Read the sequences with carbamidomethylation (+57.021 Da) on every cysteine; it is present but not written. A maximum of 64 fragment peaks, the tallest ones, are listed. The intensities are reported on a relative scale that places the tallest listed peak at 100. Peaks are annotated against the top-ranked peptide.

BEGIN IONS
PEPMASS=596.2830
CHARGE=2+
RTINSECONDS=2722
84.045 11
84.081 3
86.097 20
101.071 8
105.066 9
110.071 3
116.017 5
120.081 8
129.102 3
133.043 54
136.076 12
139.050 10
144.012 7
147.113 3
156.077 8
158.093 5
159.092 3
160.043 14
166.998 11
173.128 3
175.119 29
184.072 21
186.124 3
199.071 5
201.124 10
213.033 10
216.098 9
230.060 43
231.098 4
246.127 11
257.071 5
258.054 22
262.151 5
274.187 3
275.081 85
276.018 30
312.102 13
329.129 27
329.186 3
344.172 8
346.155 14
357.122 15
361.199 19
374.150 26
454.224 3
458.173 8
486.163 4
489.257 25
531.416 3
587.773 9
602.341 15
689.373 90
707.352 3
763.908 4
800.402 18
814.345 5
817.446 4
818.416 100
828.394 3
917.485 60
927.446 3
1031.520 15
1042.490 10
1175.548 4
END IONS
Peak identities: 84.05 E-H2O immonium, 86.10 L/I immonium, 101.07 Q immonium, 133.04 a1, 158.09 y1-NH3, 159.09 W immonium, 173.13 internal SI-CO, 175.12 y1, 201.12 internal SI, 257.07 b2-H2O, 258.05 b2-NH3, 275.08 b2, 344.17 y2-NH3, 346.16 a3, 357.12 b3-NH3, 361.20 y2, 374.15 b3, 486.16 b4-NH3, 489.26 y3, 587.77 parent-NH3^2, 602.34 y4, 689.37 y5, 800.40 y6-H2O, 814.35 b7-NH3, 818.42 y6, 917.49 y7, 1031.52 y8
Peptide candidates:
- CNVESIQWR: near certain, 99%
Molecular formula: C50H78N16O16S | Explained intensity: 68% | Bond coverage: 8 of 8 | Source protein: Epidermal growth factor receptor (EGFR, P00533) | Protein positions: 157-165 | Species: Homo sapiens | Stretches of unproven order: none

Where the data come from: Species: Homo sapiens. Sample details: material: cells; genotype: EGFR T1041A; treatment: EGF; extract: EGFR immunoprecipitate; method: AP-MS, Q Exactive. How were the ions fragmented? By HCD.